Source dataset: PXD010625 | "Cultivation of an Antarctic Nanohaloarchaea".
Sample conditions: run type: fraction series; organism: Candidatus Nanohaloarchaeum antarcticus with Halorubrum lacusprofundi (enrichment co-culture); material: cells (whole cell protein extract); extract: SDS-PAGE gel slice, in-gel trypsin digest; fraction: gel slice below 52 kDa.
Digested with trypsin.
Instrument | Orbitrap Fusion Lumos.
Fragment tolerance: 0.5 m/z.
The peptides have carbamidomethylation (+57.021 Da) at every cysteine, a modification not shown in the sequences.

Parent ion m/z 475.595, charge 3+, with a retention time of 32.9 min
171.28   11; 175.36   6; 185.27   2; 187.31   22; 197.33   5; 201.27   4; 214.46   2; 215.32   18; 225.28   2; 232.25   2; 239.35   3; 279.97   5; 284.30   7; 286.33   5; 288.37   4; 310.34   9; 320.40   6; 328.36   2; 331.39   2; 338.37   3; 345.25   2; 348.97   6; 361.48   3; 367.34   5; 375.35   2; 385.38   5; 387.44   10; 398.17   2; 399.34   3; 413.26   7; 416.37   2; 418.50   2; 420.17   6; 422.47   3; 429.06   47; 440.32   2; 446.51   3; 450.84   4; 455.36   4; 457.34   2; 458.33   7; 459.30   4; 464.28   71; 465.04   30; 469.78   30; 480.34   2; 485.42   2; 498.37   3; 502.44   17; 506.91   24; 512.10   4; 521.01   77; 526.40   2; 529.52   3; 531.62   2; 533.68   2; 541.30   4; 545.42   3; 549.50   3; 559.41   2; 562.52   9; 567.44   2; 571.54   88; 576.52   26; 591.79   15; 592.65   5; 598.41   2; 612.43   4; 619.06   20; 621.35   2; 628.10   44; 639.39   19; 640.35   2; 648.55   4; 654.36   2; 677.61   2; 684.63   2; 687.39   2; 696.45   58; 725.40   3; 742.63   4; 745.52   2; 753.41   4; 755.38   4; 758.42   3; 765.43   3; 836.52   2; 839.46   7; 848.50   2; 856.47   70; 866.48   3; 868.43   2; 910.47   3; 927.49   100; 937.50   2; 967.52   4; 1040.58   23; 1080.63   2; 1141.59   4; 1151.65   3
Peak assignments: 171.28 = b2 | 284.30 = b3 | 367.34 = b4-H2O | 385.38 = b4 | 387.44 = y3 | 429.06 = y7++ | 464.28 = y8++ | 469.78 = parent-H2O+++ | 480.34 = b5-H2O | 498.37 = b5 | 502.44 = y4 | 521.01 = y9++ | 562.52 = y10-H2O++ | 571.54 = y10++ | 619.06 = y11-H2O++ | 628.10 = y11++ | 639.39 = y5 | 640.35 = y5 iso1 | 696.45 = y6 | 856.47 = y7 | 927.49 = y8 | 1040.58 = y9 | 1141.59 = y10
Hits:
  GLLTLACGHDVLR	99%
Formula: C61H105N19O18S | Calculated monoisotopic mass: 1423.7606 Da | Matched intensity: 66% | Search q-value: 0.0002 | Order taken from the database: G1-L2, V11-R13